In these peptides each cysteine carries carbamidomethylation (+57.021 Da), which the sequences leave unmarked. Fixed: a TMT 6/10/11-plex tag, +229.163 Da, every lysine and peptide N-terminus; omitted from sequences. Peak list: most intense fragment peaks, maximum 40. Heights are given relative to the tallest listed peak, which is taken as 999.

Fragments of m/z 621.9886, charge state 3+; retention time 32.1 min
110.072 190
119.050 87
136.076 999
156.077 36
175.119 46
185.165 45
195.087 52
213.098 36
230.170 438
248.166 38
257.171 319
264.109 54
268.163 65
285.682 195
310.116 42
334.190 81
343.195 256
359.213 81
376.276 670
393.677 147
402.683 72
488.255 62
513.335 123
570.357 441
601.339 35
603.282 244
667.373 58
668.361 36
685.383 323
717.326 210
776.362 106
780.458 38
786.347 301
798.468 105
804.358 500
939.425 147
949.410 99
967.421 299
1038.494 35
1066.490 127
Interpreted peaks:
| m/z | ion |
|---|---|
| 110.07 | imm H |
| 136.08 | imm Y |
| 195.09 | int. GH |
| 230.17 | cleaved tag |
| 257.17 | y2++ |
| 285.68 | y3++ |
| 310.12 | int. N[Deamidated]GH |
| 343.20 | y4++ |
| 359.21 | b1+ |
| 376.28 | y1+ |
| 488.26 | b2+ |
| 513.34 | y2+ |
| 570.36 | y3+ |
| 603.28 | b3+ |
| 667.37 | y4-H2O+ |
| 668.36 | y4-NH3+ |
| 685.38 | y4+ |
| 717.33 | b4+ |
| 776.36 | a5+ |
| 786.35 | b5-H2O+ |
| 798.47 | y5+ |
| 804.36 | b5+ |
| 939.43 | a6+ |
| 949.41 | b6-H2O+ |
| 967.42 | b6+ |
| 1038.49 | a7+ |
| 1066.49 | b7+ |
Shortlist:
1. EEDNSYVIN[Deamidated]GHK | very strong
PTMs: deamidation on N9 | Intensity explained: 89% | Bond coverage: 11 of 11 | Protein match: Acyl-Coenzyme A dehydrogenase family, member 12 (Acad12, D3Z7X0) | Protein's organism: Mus musculus | Precursor neutral mass: 1862.944 Da | Order taken from the database: none

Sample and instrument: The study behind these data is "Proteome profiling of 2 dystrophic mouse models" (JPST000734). Species: Mus musculus. The sample: strain: C57BL/6 background; material: tibialis anterior muscle; health: mixed: healthy and Duchenne muscular dystrophy models; time: 16 weeks of age; multiplexed genotypes: wild type, mdx, mdx52 (3 mice each); fraction: IEF fraction 22. The digesting enzyme was trypsin. For these measurements the instrument was Q Exactive and fragmentation was done by HCD.